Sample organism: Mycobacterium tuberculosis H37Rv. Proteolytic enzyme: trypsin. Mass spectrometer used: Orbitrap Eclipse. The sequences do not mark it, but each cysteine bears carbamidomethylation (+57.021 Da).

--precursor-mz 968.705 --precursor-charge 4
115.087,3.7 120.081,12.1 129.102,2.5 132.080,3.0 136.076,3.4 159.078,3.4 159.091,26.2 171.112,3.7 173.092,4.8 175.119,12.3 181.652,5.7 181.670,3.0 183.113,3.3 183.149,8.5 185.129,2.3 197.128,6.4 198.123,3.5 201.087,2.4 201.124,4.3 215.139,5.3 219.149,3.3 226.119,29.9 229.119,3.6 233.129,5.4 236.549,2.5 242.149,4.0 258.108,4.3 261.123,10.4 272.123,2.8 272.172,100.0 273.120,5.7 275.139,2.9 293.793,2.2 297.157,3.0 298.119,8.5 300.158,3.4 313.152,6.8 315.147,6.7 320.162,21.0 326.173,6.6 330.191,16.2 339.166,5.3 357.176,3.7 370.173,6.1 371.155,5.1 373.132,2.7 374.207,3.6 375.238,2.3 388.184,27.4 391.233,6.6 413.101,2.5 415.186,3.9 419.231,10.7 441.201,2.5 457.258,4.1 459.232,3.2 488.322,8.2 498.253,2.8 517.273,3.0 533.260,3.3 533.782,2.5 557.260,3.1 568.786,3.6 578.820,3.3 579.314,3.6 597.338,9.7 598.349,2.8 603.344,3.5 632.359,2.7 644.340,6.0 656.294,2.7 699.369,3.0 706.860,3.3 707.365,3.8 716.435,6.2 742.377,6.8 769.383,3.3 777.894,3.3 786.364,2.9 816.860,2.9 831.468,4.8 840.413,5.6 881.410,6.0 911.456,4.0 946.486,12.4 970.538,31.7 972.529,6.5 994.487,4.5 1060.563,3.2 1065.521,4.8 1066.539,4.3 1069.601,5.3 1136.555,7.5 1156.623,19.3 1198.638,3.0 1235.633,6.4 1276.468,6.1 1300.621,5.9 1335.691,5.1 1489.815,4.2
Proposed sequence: TAFVPQPGPSTSEIAAVVAELSDGAGAQEETDSAEAPQSG
Match confidence: 0.60
Alternative assignments: none of these (0.40)
Measured neutral mass: 3870.791 Da
Fragment assignments: y4 at 388.184, b3 at 320.162, F immonium at 120.081, b4 at 419.231, a4 at 391.233, y4-H2O at 370.173, b6 at 644.340, y3-H2O at 273.120, y4-NH3 at 371.155, b2 at 173.092